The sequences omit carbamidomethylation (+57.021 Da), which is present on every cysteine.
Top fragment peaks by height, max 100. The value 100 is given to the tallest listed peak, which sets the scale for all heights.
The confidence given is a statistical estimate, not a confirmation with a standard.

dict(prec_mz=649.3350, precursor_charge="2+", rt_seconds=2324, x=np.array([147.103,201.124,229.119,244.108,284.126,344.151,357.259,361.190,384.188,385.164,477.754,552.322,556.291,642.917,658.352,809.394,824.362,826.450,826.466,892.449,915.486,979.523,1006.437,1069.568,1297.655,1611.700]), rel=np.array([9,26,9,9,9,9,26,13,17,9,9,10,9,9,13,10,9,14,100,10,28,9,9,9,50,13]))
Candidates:
1) DLDQPADSVPLK (90%)
Mods: none
Formula: C56H92N14O21
Matched intensity: 36%
Backbone bonds with an ion: 3 of 11
Protein match: Cadherin-16 (Cdh16, O88338)
Measured neutral mass: 1296.655 Da
Residues the ladder does not order: D1-L2, P5-K12
Annotated peaks: y8 = 826.466, y10 +DQ = 1069.568, b2 +DL = 229.119, b3 +D = 344.151, a2 = 201.124, int. PAD = 284.126

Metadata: Sample: Mus musculus. Sample conditions: material: kidney. The digest was prepared with trypsin. Instrument for these spectra: TripleTOF 5600.